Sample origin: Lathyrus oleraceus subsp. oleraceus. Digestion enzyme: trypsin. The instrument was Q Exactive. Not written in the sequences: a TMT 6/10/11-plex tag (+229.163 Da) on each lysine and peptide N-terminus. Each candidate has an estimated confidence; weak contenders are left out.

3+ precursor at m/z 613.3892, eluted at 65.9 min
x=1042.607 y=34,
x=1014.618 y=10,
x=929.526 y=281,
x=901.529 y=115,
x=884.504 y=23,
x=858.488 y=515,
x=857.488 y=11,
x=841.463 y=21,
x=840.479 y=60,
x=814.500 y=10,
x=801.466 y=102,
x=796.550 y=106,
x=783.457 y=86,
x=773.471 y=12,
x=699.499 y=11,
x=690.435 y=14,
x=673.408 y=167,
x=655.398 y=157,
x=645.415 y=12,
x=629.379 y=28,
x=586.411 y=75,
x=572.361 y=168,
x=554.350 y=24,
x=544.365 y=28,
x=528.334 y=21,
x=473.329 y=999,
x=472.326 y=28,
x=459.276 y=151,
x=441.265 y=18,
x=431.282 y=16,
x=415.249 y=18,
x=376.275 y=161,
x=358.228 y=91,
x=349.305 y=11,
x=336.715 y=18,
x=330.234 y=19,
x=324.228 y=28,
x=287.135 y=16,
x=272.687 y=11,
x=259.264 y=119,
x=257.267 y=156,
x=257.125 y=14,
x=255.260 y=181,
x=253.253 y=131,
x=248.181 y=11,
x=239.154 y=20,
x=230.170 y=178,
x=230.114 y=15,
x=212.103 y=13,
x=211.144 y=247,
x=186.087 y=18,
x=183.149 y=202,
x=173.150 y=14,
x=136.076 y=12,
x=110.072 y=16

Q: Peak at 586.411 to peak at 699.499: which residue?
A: A difference of 113.088 is observed; it matches leucine or isoleucine (L/I), residue mass 113.084.

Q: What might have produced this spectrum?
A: QTLTQGAIPLIPK
Match probability: 99%

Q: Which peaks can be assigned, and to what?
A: y2 473.33, b6 858.49, b7 929.53, internal IP 211.14, internal IP-CO 183.15, intact tag 230.17, b3 572.36, b4 673.41, y1 376.28, b4-H2O 655.40, b2 459.28, a7 901.53, y5 796.55, b5 801.47, b1 358.23, b5-H2O 783.46, y3 586.41, b6-H2O 840.48, b8 1042.61, a3 544.37, internal IPL 324.23, b3-H2O 554.35, b6-NH3 841.46, a1 330.23, b2-H2O 441.27, internal QG 186.09, a2 431.28, internal TQG 287.14, internal TQ 230.11, internal QGA 257.13, internal TQ-H2O 212.10, a5 773.47, a4 645.42, y4 699.50, a8 1014.62

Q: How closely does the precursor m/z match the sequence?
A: Against the calculated m/z of 613.3887, the error is +0.8 ppm.

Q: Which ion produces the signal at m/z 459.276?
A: The ion at m/z 459.276 is b2, corresponding to the first 2 residues (QT), charge 1+.